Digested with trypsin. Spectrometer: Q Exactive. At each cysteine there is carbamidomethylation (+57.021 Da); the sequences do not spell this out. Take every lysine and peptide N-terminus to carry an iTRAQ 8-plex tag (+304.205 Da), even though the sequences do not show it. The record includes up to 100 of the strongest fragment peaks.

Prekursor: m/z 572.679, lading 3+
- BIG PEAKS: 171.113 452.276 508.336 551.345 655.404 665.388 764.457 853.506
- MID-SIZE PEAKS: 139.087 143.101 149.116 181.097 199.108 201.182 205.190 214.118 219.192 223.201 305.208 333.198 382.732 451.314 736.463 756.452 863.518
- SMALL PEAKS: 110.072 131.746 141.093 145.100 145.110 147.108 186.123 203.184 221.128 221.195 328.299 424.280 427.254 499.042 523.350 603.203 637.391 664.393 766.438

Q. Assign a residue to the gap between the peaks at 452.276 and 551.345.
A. Subtraction gives 99.069, which matches the residue mass of valine (V) (99.068).

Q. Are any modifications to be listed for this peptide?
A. No, none to report.

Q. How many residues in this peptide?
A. Its length is 10 residues.

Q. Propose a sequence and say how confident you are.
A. FVNVVPTFGK 99%

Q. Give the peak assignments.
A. 171.113 internal PT-CO, 181.097 internal PT-H2O, 186.123 internal VN-CO, 199.108 internal PT, 214.118 internal VN, 305.208 tag ion, 424.280 a1, 427.254 y5 2+, 451.314 y1, 452.276 b1, 508.336 y2, 523.350 a2, 551.345 b2, 637.391 a3, 655.404 y3, 665.388 b3, 736.463 a4, 756.452 y4, 764.457 b4, 853.506 y5, 863.518 b5

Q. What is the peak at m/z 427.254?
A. At m/z 427.254 the ion is y5 2+, which denotes the last 5 residues (PTFGK), charge 2+.

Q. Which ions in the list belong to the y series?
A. y1, y2, y3, y4 and y5.

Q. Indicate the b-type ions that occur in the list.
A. b1, b2, b3, b4 and b5.